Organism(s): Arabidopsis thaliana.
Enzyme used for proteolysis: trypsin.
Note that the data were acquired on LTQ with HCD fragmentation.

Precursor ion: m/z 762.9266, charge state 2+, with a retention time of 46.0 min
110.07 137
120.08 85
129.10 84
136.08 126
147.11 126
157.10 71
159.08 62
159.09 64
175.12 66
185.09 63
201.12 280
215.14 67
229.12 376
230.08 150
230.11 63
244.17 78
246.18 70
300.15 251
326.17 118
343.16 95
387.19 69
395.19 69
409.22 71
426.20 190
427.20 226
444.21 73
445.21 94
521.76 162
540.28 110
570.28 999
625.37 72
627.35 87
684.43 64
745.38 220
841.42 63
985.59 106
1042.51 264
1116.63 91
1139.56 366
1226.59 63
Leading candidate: GLTHMTVTPLDLVK
Estimated confidence: 90%
Formula: C68H117N17O20S
Calculated mass: 1523.8382 Da
Precursor mass error: +0.3 ppm
Protein's organism: Arabidopsis thaliana
Measured neutral mass: 1523.839 Da
Order not fixed by the main ion series: G1-T3, T6-T8, P9-L12
Explained peaks: 147.11 y1, 246.18 y2, 684.43 y6, 985.59 y9, 1116.63 y10, 627.35 y11^2, 409.22 b4, 841.42 b8, 129.10 y1-H2O, 244.17 a3, 110.07 imm. H